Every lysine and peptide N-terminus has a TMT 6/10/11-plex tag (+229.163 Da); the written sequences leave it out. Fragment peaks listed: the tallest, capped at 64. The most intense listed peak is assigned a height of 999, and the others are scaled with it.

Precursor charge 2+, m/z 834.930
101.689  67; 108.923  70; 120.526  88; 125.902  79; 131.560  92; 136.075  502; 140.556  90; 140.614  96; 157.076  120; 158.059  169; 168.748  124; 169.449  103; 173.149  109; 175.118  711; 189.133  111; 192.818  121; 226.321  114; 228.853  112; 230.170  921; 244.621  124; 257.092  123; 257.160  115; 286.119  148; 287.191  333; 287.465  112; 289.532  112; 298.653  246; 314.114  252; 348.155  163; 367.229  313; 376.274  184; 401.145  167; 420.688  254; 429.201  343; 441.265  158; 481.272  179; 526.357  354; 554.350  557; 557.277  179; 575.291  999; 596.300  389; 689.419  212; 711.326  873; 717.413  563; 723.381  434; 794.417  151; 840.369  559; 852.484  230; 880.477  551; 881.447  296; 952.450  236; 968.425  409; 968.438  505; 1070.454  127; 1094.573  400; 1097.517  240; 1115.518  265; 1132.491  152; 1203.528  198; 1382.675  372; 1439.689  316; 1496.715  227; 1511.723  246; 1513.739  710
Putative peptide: GPGLYYVDQNGTR
Certainty: 99%
Modified residues: only the fixed ones | Monoisotopic mass: 1667.8470 Da | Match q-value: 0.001 | Protein's organism: Canis lupus
Fragment ions: imm Y 136.075; y1 175.118; tag ion 230.170; b1 287.191; b3 441.265; a4 526.357; b4 554.350; y5-H2O 557.277; y5 575.291; a5 689.419; b5 717.413; a6 852.484; b6 880.477; y8 952.450; b8 1094.573; y9 1115.518; y12 1382.675

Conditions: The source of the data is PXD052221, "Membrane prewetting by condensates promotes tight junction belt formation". Origin (species): Canis lupus familiaris. Conditions of this sample: strain: MDCK-II. Proteins were subjected to digestion with trypsin. Mass spectrometer used: Orbitrap Fusion Lumos.